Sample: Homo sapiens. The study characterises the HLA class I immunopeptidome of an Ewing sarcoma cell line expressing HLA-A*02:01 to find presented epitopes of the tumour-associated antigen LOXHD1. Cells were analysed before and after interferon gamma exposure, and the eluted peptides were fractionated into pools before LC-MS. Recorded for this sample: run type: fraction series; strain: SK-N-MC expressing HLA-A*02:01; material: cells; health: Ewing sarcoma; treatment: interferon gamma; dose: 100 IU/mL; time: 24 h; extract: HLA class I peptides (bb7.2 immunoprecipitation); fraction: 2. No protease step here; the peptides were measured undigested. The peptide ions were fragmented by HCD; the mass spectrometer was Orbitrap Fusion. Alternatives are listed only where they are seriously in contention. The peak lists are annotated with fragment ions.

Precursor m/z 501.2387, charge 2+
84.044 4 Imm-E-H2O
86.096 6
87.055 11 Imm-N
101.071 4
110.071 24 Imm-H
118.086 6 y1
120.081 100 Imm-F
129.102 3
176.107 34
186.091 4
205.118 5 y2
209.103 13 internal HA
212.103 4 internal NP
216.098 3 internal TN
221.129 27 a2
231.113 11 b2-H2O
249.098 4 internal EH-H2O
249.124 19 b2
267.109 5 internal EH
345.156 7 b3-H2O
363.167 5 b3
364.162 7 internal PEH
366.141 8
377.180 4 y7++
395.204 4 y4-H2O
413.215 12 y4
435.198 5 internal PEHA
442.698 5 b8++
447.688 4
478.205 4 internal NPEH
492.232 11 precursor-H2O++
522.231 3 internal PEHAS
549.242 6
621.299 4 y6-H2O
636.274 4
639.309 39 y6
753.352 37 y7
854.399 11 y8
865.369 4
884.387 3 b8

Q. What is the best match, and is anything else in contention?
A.
* FTNPEHASV, probability 99%

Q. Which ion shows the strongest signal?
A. The peak at m/z 120.081 is the ion Imm-F, which here means the immonium ion of phenylalanine.

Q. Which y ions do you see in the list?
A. y1, y2, y4, y6, y7 and y8.

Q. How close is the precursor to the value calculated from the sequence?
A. The computed m/z is 501.2380; the error is therefore +1.4 ppm.